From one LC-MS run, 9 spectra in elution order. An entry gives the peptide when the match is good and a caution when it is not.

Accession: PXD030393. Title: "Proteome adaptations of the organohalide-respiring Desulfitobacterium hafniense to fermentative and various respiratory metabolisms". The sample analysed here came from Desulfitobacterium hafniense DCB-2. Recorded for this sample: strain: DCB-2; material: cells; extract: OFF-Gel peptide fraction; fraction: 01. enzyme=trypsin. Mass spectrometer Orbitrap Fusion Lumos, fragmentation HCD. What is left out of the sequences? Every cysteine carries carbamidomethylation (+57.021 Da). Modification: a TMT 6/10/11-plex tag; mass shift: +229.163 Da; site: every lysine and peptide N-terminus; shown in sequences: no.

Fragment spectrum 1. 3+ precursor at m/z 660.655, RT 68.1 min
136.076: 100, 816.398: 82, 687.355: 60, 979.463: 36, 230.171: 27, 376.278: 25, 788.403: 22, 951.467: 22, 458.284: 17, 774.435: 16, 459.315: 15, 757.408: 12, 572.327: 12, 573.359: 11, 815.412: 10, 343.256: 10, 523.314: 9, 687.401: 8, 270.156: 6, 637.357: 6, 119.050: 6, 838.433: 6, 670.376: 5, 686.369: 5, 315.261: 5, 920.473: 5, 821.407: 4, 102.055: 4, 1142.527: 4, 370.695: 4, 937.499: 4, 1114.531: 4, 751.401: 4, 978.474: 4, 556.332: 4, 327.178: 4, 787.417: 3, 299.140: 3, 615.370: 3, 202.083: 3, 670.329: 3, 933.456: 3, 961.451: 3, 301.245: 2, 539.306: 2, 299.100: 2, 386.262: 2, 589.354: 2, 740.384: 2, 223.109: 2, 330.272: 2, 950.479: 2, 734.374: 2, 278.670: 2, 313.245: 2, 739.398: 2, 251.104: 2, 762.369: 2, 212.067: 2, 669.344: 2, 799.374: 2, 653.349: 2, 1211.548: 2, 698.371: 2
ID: IDNN[Deamidated]EYYSNNM[Oxidation]K (confidence 98%)
Calculated monoisotopic mass: 1978.9348 Da
Identified fragments: [(376.278, "y1"), (523.314, "y2"), (637.357, "y3"), (751.401, "y4"), (838.433, "y5"), (343.256, "b1"), (458.284, "b2"), (572.327, "b3"), (687.355, "b4"), (816.398, "b5"), (979.463, "b6"), (1142.527, "b7"), (459.315, "y2-CH4SO"), (573.359, "y3-CH4SO"), (687.401, "y4-CH4SO"), (734.374, "y4-NH3"), (774.435, "y5-CH4SO"), (821.407, "y5-NH3"), (937.499, "y6-CH4SO"), (669.344, "b4-H2O"), (670.329, "b4-NH3"), (799.374, "b5-NH3"), (961.451, "b6-H2O"), (1211.548, "b8-H2O"), (315.261, "a1"), (788.403, "a5"), (951.467, "a6"), (1114.531, "a7"), (202.083, "int SN"), (223.109, "int YS-CO"), (251.104, "int YS"), (102.055, "imm. E"), (136.076, "imm. Y"), (230.171, "tag ion")]

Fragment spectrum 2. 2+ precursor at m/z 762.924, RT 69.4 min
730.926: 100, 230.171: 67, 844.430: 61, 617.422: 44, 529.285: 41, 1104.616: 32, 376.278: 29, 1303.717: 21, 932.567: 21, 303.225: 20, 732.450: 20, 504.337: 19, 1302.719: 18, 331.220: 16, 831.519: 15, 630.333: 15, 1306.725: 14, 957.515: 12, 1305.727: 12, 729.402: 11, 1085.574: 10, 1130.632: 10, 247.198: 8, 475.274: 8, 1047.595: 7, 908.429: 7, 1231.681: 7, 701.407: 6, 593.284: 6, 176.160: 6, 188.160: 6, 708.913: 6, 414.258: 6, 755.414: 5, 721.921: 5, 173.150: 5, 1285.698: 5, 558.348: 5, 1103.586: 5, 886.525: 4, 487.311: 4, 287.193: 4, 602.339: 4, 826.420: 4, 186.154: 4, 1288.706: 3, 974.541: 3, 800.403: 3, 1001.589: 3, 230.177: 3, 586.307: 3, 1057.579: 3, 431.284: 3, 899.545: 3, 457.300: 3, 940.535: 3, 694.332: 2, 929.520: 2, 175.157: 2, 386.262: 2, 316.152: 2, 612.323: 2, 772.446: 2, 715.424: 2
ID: TM[Oxidation]DTVDLQK (confidence 99%)
Calculated monoisotopic mass: 1523.8271 Da
Identified fragments: [(376.278, "y1"), (504.337, "y2"), (617.422, "y3"), (732.450, "y4"), (831.519, "y5"), (932.567, "y6"), (1047.595, "y7"), (331.220, "b1"), (593.284, "b3"), (694.332, "b4"), (908.429, "b6"), (487.311, "y2-NH3"), (715.424, "y4-NH3"), (1130.632, "y8-CH4SO"), (414.258, "b2-CH4SO"), (529.285, "b3-CH4SO"), (630.333, "b4-CH4SO"), (729.402, "b5-CH4SO"), (844.430, "b6-CH4SO"), (957.515, "b7-CH4SO"), (1085.574, "b8-CH4SO"), (303.225, "a1"), (730.926, "precursor-CH4SO++"), (316.152, "int DTV"), (230.171, "tag ion")]

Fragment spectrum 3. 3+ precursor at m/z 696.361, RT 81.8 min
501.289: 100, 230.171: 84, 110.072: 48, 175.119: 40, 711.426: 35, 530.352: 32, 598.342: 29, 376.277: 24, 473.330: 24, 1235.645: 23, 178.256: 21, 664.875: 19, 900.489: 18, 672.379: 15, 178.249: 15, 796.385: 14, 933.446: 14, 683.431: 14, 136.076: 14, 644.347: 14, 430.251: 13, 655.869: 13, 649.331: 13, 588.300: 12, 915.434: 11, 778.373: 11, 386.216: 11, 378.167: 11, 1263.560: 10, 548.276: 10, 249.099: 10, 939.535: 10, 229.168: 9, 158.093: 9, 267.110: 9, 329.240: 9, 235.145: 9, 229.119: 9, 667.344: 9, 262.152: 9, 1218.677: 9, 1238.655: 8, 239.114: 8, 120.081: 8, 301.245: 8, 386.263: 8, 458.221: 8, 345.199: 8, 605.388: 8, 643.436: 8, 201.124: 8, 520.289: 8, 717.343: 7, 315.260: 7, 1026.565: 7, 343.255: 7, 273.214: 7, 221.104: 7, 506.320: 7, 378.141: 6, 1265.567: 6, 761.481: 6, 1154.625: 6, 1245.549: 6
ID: unidentified

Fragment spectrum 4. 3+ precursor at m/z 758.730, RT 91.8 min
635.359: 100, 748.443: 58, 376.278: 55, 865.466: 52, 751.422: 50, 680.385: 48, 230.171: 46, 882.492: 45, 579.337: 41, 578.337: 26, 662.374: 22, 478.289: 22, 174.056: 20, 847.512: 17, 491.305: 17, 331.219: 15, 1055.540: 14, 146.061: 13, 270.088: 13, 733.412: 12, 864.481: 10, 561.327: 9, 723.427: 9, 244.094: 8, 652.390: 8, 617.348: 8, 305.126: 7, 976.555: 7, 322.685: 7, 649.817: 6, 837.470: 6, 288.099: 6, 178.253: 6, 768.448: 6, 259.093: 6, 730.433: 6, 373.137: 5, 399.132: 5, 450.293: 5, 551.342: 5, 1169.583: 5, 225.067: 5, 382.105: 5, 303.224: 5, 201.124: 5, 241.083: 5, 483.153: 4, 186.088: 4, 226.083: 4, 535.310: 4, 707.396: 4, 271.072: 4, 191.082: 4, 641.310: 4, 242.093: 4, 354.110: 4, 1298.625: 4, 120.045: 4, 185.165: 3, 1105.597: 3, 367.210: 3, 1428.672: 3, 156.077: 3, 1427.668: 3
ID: TFTTANW[Trp->Kynurenin]NEEVLGSDK (confidence 90%)
Calculated monoisotopic mass: 2273.1581 Da
Identified fragments: [(376.278, "y1"), (491.305, "y2"), (578.337, "y3"), (635.359, "y4"), (748.443, "y5"), (847.512, "y6"), (976.555, "y7"), (1105.597, "y8"), (331.219, "b1"), (478.289, "b2"), (579.337, "b3"), (680.385, "b4"), (751.422, "b5"), (865.466, "b6"), (1055.540, "b7"), (1169.583, "b8"), (1298.625, "b9"), (1427.668, "b10"), (617.348, "y4-H2O"), (730.433, "y5-H2O"), (561.327, "b3-H2O"), (662.374, "b4-H2O"), (733.412, "b5-H2O"), (303.224, "a1"), (450.293, "a2"), (551.342, "a3"), (652.390, "a4"), (723.427, "a5"), (837.470, "a6"), (186.088, "int AN"), (226.083, "int NE-H2O"), (241.083, "int EE-H2O"), (244.094, "int NE"), (259.093, "int EE"), (305.126, "int NW[Trp->Kynurenin]"), (373.137, "int NEE"), (230.171, "tag ion"), (1428.672, "b10 13C")]

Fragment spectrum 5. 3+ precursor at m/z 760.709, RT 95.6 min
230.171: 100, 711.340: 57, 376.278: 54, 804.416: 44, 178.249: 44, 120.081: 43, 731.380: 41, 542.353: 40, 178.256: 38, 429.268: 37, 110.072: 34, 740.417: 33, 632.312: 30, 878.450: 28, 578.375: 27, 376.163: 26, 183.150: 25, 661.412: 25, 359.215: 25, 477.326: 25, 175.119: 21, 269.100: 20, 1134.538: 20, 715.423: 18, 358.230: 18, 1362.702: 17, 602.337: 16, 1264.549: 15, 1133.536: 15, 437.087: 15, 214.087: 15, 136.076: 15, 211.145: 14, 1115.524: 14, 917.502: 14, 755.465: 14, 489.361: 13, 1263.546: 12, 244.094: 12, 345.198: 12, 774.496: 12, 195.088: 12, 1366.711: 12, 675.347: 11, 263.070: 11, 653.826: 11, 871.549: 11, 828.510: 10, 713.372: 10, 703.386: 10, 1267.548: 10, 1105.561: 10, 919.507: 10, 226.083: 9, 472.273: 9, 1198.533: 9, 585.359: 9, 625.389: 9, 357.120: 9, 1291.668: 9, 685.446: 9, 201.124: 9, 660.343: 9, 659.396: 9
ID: QAIM[Oxidation]DILNEENSTTVHGY (confidence 70%)
Identified fragments: [(376.163, "y3"), (358.230, "b1"), (429.268, "b2"), (542.353, "b3"), (804.416, "b5"), (917.502, "b6"), (625.389, "b4-CH4SO"), (740.417, "b5-CH4SO"), (110.072, "imm. H"), (136.076, "imm. Y"), (230.171, "tag ion")]

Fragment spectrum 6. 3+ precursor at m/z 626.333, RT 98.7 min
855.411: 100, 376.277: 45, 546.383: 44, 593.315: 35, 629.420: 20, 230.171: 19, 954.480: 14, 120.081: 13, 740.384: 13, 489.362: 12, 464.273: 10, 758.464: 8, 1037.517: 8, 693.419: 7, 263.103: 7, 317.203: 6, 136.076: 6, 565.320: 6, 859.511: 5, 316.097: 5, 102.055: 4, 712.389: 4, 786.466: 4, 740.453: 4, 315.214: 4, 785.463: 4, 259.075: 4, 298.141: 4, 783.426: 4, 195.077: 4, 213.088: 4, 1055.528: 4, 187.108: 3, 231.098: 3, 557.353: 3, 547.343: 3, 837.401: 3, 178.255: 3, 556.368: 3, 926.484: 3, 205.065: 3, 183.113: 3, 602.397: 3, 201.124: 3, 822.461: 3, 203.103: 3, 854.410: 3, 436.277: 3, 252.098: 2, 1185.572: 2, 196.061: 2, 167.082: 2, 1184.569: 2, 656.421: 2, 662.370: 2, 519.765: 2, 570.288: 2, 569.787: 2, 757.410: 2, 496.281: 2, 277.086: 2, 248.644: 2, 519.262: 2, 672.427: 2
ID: SFEFDVTQ[Deamidated]M[Oxidation]GLK (confidence 99%)
Calculated monoisotopic mass: 1875.9694 Da
Identified fragments: [(376.277, "y1"), (489.362, "y2"), (546.383, "y3"), (693.419, "y4"), (822.461, "y5"), (317.203, "b1"), (464.273, "b2"), (593.315, "b3"), (740.384, "b4"), (855.411, "b5"), (954.480, "b6"), (1055.528, "b7"), (1184.569, "b8"), (629.420, "y4-CH4SO"), (758.464, "y5-CH4SO"), (859.511, "y6-CH4SO"), (837.401, "b5-H2O"), (1037.517, "b7-H2O"), (436.277, "a2"), (565.320, "a3"), (712.389, "a4"), (926.484, "a6"), (183.113, "int VT-H2O"), (201.124, "int VT"), (203.103, "int TQ[Deamidated]-CO"), (205.065, "int M[Oxidation]G"), (213.088, "int TQ[Deamidated]-H2O"), (231.098, "int TQ[Deamidated]"), (263.103, "int FD"), (277.086, "int Q[Deamidated]M[Oxidation]"), (102.055, "imm. E"), (120.081, "imm. F"), (230.171, "tag ion"), (1185.572, "b8 13C")]

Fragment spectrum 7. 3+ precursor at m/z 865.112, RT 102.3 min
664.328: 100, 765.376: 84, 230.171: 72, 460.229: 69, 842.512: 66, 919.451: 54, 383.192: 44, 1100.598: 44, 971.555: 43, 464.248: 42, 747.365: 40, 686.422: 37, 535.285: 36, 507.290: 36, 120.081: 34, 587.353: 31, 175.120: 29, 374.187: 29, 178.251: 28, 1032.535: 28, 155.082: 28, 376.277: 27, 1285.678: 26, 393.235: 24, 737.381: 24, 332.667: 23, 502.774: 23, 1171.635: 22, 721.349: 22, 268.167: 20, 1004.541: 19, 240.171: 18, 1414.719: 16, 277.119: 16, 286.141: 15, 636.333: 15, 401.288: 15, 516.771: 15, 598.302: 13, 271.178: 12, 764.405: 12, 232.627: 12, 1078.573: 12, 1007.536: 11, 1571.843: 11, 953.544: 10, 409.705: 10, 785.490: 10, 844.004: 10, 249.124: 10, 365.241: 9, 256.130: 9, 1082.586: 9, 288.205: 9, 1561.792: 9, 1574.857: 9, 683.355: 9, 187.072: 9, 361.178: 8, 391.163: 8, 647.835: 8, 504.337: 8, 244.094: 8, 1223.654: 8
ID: D[Dehydrated]HAETPGIFENAEEGVVGEIIR (confidence 90%)
Calculated monoisotopic mass: 2592.3023 Da
Identified fragments: [(175.120, "y1"), (288.205, "y2"), (401.288, "y3"), (587.353, "y5"), (686.422, "y6"), (785.490, "y7"), (842.512, "y8"), (971.555, "y9"), (1100.598, "y10"), (1171.635, "y11"), (1285.678, "y12"), (1414.719, "y13"), (1561.792, "y14"), (464.248, "b2"), (232.627, "b2++"), (535.285, "b3"), (664.328, "b4"), (332.667, "b4++"), (765.376, "b5"), (383.192, "b5++"), (919.451, "b7"), (460.229, "b7++"), (1032.535, "b8"), (516.771, "b8++"), (747.365, "b12++"), (271.178, "y2-NH3"), (953.544, "y9-H2O"), (1082.586, "y10-H2O"), (374.187, "b5-H2O++"), (507.290, "a3"), (636.333, "a4"), (737.381, "a5"), (1004.541, "a8"), (155.082, "int PG"), (187.072, "int EG"), (244.094, "int EN"), (249.124, "int FE-CO"), (256.130, "int TPG"), (268.167, "int PGI"), (277.119, "int FE"), (286.141, "int EGV"), (391.163, "int FEN"), (120.081, "imm. F"), (230.171, "tag ion")]

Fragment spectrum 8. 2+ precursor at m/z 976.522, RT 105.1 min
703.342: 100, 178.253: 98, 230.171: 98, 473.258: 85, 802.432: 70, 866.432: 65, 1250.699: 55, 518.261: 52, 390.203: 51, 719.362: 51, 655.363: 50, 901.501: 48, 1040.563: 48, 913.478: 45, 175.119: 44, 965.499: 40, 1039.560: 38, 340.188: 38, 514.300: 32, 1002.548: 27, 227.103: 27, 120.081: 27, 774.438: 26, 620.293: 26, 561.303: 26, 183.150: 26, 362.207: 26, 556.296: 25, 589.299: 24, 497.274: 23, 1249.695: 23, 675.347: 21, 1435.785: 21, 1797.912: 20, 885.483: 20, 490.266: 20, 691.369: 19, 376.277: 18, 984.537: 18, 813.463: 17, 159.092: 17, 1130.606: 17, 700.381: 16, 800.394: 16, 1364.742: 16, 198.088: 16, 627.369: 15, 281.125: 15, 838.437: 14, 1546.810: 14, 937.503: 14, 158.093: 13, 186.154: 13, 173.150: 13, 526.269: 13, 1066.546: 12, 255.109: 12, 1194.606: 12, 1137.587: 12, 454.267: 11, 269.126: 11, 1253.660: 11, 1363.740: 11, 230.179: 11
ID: CQANPIPEIWPIER (confidence 99%)
Calculated monoisotopic mass: 1951.0189 Da
Identified fragments: [(175.119, "y1"), (514.300, "y4"), (700.381, "y5"), (813.463, "y6"), (1039.560, "y8"), (1249.695, "y10"), (1363.740, "y11"), (390.203, "b1"), (518.261, "b2"), (589.299, "b3"), (703.342, "b4"), (800.394, "b5"), (913.478, "b6"), (158.093, "y1-NH3"), (497.274, "y4-NH3"), (362.207, "a1"), (490.266, "a2"), (561.303, "a3"), (675.347, "a4"), (885.483, "a6"), (340.188, "int IPE"), (526.269, "int PEIW"), (159.092, "imm. W"), (230.171, "tag ion"), (1040.563, "y8 13C"), (1364.742, "y11 13C")]

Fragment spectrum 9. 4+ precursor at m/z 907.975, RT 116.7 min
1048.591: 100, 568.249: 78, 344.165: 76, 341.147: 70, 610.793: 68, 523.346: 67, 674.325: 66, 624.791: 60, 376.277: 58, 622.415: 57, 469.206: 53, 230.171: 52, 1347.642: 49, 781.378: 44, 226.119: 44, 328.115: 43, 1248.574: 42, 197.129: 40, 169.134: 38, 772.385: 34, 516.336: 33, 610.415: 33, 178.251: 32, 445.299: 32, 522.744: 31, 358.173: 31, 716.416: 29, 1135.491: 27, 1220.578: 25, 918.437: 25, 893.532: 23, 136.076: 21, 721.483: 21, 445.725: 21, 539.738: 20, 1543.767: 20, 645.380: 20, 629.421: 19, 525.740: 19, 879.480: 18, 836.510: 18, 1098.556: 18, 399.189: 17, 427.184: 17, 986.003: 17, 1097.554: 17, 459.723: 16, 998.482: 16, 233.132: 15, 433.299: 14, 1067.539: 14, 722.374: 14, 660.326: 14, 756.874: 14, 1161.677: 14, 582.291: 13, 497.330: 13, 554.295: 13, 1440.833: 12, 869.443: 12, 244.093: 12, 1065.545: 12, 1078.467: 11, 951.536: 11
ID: IYCDHCGIVPVPQDQLPVM[Oxidation]LPDDVVFK (confidence 75%) / IYCDHCGIVPVP[Oxidation]QDQLPVMLPDDVVFK (confidence 10%) / IYCDHCGIVPVPQDQLP[Oxidation]VMLPDDVVFK (confidence 10%)
The peaks do not settle the modification site.
Identified fragments, taking the likeliest candidate: [(376.277, "y1"), (523.346, "y2"), (622.415, "y3"), (721.483, "y4"), (836.510, "y5"), (951.536, "y6"), (1048.591, "y7"), (1161.677, "y8"), (781.378, "b4"), (918.437, "b5"), (459.723, "b5++"), (1078.467, "b6"), (539.738, "b6++"), (1135.491, "b7"), (568.249, "b7++"), (1248.574, "b8"), (624.791, "b8++"), (1347.642, "b9"), (674.325, "b9++"), (1543.767, "b11"), (772.385, "b11++"), (1440.833, "y11-CH4SO"), (1220.578, "a8"), (169.134, "int VP-CO"), (197.129, "int VP"), (226.119, "int PQ"), (244.093, "int QD"), (328.115, "int PDD"), (341.147, "int PQD"), (344.165, "int PVM[Oxidation]"), (427.184, "int PDDV"), (469.206, "int PQDQ"), (582.291, "int PQDQL"), (136.076, "imm. Y"), (230.171, "tag ion")]